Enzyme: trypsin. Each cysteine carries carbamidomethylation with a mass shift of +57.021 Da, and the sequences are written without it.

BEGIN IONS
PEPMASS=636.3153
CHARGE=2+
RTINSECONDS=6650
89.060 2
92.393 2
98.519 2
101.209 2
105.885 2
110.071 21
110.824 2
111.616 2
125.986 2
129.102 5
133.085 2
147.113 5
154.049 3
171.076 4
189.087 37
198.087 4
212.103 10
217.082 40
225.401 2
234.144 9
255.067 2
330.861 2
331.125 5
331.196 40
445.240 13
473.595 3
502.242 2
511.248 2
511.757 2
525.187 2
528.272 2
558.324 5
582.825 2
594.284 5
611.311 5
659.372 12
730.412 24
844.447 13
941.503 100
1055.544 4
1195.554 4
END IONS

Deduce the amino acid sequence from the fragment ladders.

From precursor m/z 636.3153 and charge 2+, the neutral mass comes to 1270.616 Da.

y ions, from the C-terminus, starting at water plus a proton (19.018):
y1 147.113: +128.095 = K
y2 234.144: +87.031 = S
y3 331.196: +97.052 = P
y4 445.240: +114.044 = N
y5 558.324: +113.084 = L/I
y6 659.372: +101.048 = T
y7 730.412: +71.040 = A
y8 844.447: +114.035 = N
y9 941.503: +97.056 = P
y10 1055.544: +114.041 = N
The gap from the last y ion to the whole peptide (MH+) is 216.08, which corresponds to possibly D + T, or E + S (order not shown)

We read the b series from the N-terminus, starting from a proton (1.007):
b2 217.082: +216.075 = possibly D + T, or E + S (order not shown)
b3 331.125: +114.043 = N

That gives <gap 216.075>NPNATLNPSK; these steps do not settle the rest. I and L are not distinguished.

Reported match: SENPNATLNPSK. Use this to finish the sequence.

216.075 = SE (calculated 216.075)
Its calculated mass is 1270.615 Da, and the precursor gives 1270.616.

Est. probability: 99%
Peak annotations:
147.113: y1
234.144: y2
331.196: y3
445.240: y4
558.324: y5
659.372: y6
730.412: y7
844.447: y8
941.503: y9
1055.544: y10
528.272: y10(2+)
217.082: b2
331.125: b3
129.102: y1-H2O
525.187: b5-NH3
189.087: a2
212.103: NP internal
611.311: PNATLN internal